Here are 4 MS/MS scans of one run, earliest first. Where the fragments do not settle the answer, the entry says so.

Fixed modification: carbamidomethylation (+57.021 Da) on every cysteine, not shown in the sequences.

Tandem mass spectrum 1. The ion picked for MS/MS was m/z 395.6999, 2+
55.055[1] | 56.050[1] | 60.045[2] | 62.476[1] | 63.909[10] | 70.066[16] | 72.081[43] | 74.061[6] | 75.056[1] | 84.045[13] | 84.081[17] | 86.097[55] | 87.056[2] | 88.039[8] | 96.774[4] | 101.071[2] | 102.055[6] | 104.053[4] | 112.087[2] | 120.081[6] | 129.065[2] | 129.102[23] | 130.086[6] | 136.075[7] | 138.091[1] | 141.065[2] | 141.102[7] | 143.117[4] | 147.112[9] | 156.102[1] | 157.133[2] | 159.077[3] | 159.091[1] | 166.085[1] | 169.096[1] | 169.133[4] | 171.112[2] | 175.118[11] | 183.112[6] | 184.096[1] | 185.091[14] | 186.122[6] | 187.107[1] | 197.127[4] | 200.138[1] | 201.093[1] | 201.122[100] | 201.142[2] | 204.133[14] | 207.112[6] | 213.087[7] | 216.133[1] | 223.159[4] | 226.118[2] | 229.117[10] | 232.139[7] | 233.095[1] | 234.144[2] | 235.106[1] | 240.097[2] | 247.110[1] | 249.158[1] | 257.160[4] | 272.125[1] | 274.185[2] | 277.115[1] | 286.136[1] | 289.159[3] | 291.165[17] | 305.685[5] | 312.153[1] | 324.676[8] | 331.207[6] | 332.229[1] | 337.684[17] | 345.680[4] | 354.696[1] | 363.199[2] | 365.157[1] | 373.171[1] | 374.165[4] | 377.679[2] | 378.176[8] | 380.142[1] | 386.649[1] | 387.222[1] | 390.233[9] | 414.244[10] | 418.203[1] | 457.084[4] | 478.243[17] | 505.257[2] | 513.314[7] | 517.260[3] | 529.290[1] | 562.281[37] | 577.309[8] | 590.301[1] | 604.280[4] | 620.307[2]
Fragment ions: no assignments
Best candidate: no peptide assigned
Neutral mass: 789.385 Da

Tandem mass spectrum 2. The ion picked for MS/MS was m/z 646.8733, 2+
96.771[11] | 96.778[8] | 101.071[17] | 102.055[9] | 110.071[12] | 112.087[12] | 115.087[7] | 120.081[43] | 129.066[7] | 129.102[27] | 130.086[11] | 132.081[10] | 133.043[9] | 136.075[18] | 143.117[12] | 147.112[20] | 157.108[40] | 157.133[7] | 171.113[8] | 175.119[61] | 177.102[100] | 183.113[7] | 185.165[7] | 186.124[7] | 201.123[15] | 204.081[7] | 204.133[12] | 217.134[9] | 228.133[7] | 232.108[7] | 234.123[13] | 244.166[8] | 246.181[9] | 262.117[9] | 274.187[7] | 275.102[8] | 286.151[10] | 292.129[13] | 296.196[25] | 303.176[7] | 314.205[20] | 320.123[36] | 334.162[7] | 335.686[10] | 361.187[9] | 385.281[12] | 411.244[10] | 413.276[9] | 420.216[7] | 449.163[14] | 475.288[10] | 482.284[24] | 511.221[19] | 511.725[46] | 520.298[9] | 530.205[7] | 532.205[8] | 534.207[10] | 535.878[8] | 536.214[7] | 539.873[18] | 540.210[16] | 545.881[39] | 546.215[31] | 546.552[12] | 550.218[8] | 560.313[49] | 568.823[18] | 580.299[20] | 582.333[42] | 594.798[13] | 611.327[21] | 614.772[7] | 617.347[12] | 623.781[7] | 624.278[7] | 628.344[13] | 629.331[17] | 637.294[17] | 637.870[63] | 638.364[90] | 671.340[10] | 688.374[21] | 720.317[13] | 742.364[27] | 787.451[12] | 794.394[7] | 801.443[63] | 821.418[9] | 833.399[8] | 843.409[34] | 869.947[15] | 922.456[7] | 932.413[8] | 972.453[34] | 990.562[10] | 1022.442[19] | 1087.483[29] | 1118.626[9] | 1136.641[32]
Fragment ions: no assignments
Best candidate: not identified
Neutral mass: 1291.732 Da

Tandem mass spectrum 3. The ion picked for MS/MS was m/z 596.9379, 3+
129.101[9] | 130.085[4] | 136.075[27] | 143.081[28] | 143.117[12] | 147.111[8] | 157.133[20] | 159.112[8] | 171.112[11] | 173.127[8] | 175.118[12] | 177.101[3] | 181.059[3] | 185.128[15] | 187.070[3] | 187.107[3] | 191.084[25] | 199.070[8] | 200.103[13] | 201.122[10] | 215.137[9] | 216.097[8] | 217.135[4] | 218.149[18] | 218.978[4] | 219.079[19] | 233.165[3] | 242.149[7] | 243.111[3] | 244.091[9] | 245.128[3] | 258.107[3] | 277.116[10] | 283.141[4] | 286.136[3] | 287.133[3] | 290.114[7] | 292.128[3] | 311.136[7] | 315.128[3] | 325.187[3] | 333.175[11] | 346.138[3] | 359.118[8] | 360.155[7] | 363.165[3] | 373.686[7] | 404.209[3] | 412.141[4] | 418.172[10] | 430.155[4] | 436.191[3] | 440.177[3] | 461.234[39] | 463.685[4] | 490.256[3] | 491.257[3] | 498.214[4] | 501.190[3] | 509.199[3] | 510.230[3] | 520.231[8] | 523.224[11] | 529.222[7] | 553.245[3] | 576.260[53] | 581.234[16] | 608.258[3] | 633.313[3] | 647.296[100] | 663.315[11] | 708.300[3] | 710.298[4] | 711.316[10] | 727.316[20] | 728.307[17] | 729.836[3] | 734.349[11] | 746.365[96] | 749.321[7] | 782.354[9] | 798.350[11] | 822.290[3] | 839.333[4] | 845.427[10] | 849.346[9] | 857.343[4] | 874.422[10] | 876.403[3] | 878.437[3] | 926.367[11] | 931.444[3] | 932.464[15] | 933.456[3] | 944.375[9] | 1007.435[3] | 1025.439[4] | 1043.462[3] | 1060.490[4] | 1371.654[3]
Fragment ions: no assignments
Best candidate: unknown
Neutral mass: 1787.792 Da

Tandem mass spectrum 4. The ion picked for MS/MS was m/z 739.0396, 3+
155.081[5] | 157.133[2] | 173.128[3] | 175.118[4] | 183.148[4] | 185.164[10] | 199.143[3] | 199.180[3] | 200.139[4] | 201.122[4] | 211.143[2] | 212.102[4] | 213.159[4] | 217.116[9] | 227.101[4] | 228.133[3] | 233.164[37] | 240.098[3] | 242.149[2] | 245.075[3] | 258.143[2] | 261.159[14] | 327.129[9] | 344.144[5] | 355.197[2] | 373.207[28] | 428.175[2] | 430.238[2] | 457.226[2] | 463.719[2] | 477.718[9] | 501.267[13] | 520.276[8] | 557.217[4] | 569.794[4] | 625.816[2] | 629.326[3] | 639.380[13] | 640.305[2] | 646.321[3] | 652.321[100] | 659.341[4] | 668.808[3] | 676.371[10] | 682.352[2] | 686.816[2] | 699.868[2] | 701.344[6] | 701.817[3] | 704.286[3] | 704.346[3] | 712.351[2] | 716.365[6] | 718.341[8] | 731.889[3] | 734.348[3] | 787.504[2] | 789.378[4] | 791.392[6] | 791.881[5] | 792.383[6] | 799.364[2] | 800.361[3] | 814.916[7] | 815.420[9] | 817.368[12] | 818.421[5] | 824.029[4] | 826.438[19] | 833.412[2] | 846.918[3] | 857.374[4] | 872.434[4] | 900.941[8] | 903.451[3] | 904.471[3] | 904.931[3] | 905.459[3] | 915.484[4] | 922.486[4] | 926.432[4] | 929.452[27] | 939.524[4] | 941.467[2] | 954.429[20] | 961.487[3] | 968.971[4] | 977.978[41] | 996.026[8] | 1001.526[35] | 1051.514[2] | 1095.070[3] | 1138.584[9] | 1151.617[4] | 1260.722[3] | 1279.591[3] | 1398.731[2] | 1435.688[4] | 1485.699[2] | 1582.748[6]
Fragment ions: no assignments
Best candidate: unassigned
Neutral mass: 2214.097 Da

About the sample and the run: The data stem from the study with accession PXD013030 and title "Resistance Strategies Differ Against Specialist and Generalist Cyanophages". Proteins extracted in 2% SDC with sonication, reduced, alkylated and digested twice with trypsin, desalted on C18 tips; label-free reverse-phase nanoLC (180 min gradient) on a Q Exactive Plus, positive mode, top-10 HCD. Conditions of this sample: organism: Synechococcus; treatment: cyanophage infection. Cleavage enzyme: trypsin. Fragmentation type: HCD.